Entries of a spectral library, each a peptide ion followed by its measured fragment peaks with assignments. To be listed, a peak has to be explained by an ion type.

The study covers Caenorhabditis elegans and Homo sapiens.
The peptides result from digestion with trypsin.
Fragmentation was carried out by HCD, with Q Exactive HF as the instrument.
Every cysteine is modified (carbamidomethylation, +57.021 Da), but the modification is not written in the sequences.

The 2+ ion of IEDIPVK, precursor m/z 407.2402
(86.097, 100) [immonium L/I] (343.234, 34) [y3] (147.113, 21) [y1] (215.139, 17) [a2] (72.081, 15) [immonium V] (197.129, 10) [int PV] (129.102, 10) [y1-18] (70.066, 10) [immonium P] (169.134, 8) [int PV-28] (130.087, 8) [y1-17]
(700.390, 8) [y6] (456.318, 7) [y4] (84.081, 6) [immonium K-17] (243.134, 5) [b2] (571.346, 5) [y5] (358.160, 4) [b3] (246.181, 4) [y2] (102.055, 3) [immonium E] (245.078, 3) [int ED] (211.144, 2) [int IP]
(84.045, 2) [immonium E-18] (455.216, 2) [int EDIP]
How sure: very strong